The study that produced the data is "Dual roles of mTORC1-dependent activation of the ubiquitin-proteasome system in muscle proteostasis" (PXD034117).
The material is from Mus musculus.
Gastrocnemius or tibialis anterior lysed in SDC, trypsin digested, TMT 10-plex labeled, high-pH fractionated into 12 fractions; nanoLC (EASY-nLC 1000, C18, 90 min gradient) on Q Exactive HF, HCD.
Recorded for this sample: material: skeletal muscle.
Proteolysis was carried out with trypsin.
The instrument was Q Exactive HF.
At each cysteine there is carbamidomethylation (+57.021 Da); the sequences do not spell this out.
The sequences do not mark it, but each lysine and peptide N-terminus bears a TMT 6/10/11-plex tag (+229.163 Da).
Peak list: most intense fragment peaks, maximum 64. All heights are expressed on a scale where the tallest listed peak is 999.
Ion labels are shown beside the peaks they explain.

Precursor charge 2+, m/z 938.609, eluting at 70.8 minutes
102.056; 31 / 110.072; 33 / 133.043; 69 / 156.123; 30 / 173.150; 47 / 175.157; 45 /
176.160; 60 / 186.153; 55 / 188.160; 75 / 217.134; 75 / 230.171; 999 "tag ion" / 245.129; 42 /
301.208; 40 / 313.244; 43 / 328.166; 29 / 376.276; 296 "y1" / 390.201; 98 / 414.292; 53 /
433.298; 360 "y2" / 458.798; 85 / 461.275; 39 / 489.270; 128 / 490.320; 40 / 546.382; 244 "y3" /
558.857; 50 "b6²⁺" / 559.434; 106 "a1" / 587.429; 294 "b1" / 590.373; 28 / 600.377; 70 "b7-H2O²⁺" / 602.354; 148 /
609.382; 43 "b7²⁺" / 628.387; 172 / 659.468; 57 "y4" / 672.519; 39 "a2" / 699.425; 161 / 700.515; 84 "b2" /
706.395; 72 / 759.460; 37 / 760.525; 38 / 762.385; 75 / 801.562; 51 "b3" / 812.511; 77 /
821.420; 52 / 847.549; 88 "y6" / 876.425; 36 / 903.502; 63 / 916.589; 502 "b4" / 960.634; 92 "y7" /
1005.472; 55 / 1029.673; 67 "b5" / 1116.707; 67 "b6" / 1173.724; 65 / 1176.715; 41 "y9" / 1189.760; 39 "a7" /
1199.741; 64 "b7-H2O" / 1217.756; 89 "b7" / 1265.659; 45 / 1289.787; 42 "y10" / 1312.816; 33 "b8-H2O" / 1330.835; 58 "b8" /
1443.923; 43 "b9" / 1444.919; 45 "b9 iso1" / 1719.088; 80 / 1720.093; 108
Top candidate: KLTDISTIIGK (99%)
Mods: only the fixed ones
Elemental formula: C77[13C]12H157N16[15N]3O23
Theoretical neutral mass: 1875.2013 Da
Matched intensity: 62%
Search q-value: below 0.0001
Source protein: Titin (Ttn, A2ASS6)
Residues: 8385-8395
Taxon: Mus musculus
Precursor neutral mass: 1875.203 Da